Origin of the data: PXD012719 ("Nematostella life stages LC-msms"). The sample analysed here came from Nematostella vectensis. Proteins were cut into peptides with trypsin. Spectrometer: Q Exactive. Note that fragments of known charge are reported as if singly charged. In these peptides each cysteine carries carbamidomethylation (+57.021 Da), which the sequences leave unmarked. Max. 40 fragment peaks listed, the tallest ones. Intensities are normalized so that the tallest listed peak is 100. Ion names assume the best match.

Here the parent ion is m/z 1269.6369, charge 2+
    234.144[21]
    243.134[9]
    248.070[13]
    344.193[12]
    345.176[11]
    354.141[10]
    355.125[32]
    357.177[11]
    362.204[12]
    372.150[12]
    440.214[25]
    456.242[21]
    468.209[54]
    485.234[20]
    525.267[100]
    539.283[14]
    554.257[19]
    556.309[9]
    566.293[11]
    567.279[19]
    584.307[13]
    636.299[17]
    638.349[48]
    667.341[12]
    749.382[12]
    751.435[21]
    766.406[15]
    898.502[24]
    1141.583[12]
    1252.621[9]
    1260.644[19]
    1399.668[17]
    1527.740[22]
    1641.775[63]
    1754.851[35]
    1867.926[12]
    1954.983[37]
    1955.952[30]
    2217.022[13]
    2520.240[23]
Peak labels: 234.144 -> y2 | 362.204 -> y3 | 525.267 -> y4 | 638.349 -> y5 | 751.435 -> y6 | 898.502 -> y7 | 1141.583 -> y9 | 1399.668 -> y11 | 1527.740 -> y12 | 1641.775 -> y13 | 1754.851 -> y14 | 1867.926 -> y15 | 1954.983 -> y16 | 372.150 -> b4 | 485.234 -> b5 | 584.307 -> b6 | 344.193 -> y3-H2O | 345.176 -> y3-NH3 | 1252.621 -> y10-H2O | 354.141 -> b4-H2O | 355.125 -> b4-NH3 | 468.209 -> b5-NH3 | 566.293 -> b6-H2O | 567.279 -> b6-NH3 | 766.406 -> b8-H2O | 556.309 -> a6 | 1260.644 -> p-H2O^2+ | 357.177 -> int(GADL)
ID: QGADLVSILNQEEQDFLIYQSK (0.99)
Elemental formula: C112H176N28O39 | Precursor mass error: -2.2 ppm | Bonds covered: 15 of 21 | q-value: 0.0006 | Protein match: Macrophage mannose receptor 1-like (NEMVEDRAFT_v1g238062, A7RGE1) | Position in protein: 1807-1828 | Observed mass: 2537.259 Da